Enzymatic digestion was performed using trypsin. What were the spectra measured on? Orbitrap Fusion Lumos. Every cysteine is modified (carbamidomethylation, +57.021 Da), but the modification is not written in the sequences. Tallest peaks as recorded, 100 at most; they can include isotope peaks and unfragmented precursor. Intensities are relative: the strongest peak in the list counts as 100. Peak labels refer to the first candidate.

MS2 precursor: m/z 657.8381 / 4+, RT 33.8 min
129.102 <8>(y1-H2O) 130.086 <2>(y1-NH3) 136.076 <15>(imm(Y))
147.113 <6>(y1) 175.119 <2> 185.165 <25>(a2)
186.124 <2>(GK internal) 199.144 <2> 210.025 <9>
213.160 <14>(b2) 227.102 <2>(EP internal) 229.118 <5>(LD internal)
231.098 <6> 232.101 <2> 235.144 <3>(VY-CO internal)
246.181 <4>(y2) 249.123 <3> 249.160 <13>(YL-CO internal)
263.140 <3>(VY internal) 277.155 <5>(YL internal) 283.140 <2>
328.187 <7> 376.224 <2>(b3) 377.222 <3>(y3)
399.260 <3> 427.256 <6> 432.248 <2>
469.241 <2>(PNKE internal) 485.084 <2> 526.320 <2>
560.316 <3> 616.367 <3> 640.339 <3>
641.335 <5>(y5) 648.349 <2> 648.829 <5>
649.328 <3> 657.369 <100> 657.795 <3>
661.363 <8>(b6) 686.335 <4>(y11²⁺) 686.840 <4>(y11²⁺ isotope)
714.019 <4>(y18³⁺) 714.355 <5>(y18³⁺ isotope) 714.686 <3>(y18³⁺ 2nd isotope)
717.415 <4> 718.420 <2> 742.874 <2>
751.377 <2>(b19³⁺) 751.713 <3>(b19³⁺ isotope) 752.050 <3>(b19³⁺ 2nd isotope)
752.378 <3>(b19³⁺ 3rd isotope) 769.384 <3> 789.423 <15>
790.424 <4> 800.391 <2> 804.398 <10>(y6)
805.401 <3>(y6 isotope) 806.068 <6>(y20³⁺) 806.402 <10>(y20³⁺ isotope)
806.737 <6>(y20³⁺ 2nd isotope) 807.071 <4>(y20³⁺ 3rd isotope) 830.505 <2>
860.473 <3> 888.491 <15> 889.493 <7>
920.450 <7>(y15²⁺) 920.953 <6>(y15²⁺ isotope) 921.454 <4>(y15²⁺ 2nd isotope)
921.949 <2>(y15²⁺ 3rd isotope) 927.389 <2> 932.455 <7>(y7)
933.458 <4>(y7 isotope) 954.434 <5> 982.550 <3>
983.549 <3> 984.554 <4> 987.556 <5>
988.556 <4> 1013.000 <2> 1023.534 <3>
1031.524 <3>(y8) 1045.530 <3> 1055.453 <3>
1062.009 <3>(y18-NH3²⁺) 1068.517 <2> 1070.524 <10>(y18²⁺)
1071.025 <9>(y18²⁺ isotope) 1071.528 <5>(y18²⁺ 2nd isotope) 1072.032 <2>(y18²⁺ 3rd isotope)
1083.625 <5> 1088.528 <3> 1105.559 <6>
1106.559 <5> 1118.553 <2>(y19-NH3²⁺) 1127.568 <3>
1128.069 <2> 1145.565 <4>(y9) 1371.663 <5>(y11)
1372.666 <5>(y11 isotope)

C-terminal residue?
Lysine, written K.

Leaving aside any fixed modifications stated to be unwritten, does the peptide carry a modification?
The answer is no.

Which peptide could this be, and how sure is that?
#1 IVYLDGKPNKEPENVQYTYMVK: 99%

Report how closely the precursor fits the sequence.
Referenced to the computed m/z of 657.8399, the error is -2.7 ppm.

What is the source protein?
Signal peptidase I (D2S45_12490, A0A3R8I5K5), residues 270 to 291.

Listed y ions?
y1, y2, y3, y5, y6, y7, y8, y9, y11, y15, y18 and y20.